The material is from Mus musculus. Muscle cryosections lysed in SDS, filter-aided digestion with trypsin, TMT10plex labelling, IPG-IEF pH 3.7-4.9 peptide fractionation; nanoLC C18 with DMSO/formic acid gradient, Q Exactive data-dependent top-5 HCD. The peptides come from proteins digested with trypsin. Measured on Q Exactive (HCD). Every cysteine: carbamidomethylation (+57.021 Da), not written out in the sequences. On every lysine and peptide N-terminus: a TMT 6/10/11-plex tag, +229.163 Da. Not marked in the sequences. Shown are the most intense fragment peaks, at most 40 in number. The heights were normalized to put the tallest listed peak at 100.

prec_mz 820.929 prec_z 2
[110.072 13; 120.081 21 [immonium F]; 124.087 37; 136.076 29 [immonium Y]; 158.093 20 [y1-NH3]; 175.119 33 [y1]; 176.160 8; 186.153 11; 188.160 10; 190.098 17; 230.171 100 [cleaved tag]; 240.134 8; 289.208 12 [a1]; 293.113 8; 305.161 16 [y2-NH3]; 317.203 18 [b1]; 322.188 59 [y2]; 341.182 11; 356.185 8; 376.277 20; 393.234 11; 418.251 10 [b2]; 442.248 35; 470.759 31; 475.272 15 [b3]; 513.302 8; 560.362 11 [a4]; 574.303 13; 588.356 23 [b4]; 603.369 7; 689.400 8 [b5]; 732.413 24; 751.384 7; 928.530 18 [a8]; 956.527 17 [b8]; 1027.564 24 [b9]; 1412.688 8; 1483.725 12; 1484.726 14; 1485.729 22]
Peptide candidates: {"STGLTD(-h2o)GIAYEFR": "85%"}
Monoisotopic mass: 1639.8409 Da | Bond coverage: 9 of 12 | Protein match: Titin (Ttn, A2ASS6) | Order not fixed by the main ion series: D6-I8, Y10-E11